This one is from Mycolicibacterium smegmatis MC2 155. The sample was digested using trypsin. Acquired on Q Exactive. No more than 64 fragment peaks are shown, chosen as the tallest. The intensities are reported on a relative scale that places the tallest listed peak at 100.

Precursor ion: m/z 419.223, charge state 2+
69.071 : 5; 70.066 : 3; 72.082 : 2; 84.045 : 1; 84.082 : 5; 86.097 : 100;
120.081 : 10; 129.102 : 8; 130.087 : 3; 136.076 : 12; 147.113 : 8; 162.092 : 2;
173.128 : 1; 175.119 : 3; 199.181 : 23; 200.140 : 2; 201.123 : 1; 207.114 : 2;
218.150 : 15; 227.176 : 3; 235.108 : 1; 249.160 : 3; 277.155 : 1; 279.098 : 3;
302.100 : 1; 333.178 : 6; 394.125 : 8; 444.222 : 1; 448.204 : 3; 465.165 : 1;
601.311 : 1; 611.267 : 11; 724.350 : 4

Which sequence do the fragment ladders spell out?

The precursor's neutral mass is 836.431 Da, given m/z 419.223 and charge 2+.

Stepping through the y ions from the C-terminus, beginning from water plus a proton (19.018):
y1 147.113: +128.095 = K
y2 218.150: +71.037 = A
y3 333.178: +115.028 = D
y4 448.204: +115.026 = D
y5 611.267: +163.063 = Y
y6 724.350: +113.083 = L/I
Intact peptide (MH+) less the final y ion: 113.09 = L/I

Peptide match ILYDDAK; calc. mass 836.428 Da. The steps do not tell L from I, so the letters chosen there are not shown by the ladders.

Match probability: 99%
Peaks accounted for: 84.082 = Imm-K-NH3, 86.097 = Imm-L/I, 129.102 = y1-H2O, 130.087 = y1-NH3, 136.076 = Imm-Y, 147.113 = y1, 199.181 = a2, 200.140 = y2-H2O, 201.123 = y2-NH3, 218.150 = y2, 227.176 = b2, 249.160 = LY-CO internal, 277.155 = LY internal, 279.098 = YD internal, 302.100 = DDA internal, 333.178 = y3, 394.125 = YDD internal, 448.204 = y4, 465.165 = YDDA internal, 611.267 = y5, 724.350 = y6